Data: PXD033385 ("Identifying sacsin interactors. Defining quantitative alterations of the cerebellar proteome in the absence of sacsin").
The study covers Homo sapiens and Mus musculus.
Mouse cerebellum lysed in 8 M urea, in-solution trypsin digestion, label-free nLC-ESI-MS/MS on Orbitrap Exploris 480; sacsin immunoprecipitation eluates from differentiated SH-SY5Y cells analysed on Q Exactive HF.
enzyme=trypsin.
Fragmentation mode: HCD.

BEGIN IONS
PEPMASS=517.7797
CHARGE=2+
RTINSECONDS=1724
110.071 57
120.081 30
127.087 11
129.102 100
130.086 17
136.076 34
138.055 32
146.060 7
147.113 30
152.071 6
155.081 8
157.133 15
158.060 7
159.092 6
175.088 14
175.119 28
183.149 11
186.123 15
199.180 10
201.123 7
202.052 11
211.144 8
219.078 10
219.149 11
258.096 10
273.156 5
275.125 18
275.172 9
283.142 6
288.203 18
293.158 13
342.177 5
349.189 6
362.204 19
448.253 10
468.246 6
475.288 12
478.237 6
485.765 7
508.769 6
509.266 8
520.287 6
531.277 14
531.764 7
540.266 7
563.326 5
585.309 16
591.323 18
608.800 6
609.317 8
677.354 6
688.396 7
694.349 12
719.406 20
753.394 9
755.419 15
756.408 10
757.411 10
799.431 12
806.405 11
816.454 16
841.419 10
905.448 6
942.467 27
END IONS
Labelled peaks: 147.113 (y1 +K) | 349.189 (y3 +AM) | 478.237 (y4 +E) | 591.323 (y5 +L) | 719.406 (y6 +K) | 757.411 (b7) | 129.102 (y1-H2O) | 130.086 (y1-NH3) | 508.769 (precursor-H2O 2+) | 509.266 (precursor-NH3 2+)
First choice: DSLKLEAMK (fairly confident)
Molecular formula: C44H79N11O15S | Error: -2.8 ppm | Intensity explained: 25% | Backbone bonds with an ion: 6 of 8 | Stretches of unproven order: D1-L3